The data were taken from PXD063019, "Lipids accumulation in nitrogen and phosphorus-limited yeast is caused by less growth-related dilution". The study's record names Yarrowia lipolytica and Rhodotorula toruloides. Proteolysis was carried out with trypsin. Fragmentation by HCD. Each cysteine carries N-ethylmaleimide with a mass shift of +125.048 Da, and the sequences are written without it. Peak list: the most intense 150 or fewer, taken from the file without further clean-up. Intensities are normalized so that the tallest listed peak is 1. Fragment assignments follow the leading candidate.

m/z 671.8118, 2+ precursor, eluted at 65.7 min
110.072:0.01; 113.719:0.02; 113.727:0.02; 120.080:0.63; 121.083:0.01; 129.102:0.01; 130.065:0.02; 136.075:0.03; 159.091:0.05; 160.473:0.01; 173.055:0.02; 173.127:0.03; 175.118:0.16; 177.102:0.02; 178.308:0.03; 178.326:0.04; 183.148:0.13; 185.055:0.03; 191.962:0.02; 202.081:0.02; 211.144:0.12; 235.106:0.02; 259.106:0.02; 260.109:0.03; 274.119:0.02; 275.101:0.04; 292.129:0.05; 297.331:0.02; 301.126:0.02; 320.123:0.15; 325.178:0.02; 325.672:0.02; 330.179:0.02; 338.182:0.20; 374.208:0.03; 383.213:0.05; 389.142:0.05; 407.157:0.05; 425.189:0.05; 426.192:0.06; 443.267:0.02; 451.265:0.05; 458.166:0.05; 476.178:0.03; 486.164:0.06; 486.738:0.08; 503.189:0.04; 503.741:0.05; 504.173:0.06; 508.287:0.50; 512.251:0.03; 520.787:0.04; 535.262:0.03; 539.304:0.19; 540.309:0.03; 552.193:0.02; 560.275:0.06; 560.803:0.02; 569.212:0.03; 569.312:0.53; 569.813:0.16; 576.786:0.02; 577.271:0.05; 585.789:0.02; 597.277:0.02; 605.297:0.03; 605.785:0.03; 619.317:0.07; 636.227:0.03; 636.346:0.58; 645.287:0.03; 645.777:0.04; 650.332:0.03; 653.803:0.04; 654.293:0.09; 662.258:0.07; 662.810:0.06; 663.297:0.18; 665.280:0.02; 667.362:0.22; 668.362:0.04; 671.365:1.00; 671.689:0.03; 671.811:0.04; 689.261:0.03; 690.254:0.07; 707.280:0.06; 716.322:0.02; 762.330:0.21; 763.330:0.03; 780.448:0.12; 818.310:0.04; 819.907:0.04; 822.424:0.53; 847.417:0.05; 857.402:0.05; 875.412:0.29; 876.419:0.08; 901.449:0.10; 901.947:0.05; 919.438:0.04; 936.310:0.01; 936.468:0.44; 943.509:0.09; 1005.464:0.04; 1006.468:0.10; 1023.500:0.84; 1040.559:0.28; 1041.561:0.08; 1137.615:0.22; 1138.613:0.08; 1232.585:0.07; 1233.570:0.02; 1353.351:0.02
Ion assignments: Imm-F (120.080), Imm-F M+1 (121.083), Imm-Y (136.075), Imm-W (159.091), b2 (173.055), y1 (175.118), int(SN) (202.081), int(FS) (235.106), a3 (292.129), b3 (320.123), y2 (338.182), b4-H2O (389.142), b4 (407.157), y3 (451.265), b5-H2O (503.189), y8-NH3^2+ (503.741), b5-NH3 (504.173), y4 (508.287), y8^2+ (512.251), y9-H2O^2+ (576.786), y9-NH3^2+ (577.271), y9^2+ (585.789), y10-H2O^2+ (605.297), y10-NH3^2+ (605.785), y5-NH3 (619.317), y5 (636.346), parent-H2O^2+ (662.810), parent-NH3^2+ (663.297), parent^2+ (671.811), b6-H2O (689.261), b6-NH3 (690.254), b6 (707.280), b7-NH3 (818.310), y6 (822.424), y7-NH3 (919.438), y7 (936.468), y8-NH3 (1006.468), y8 (1023.500)
Hits:
* DGFSNWQGLYR | 99%
Formula: C61H83N17O18
Precursor mass error: -0.9 ppm
Bonds covered: 9 of 10
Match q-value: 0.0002
Precursor neutral mass: 1341.609 Da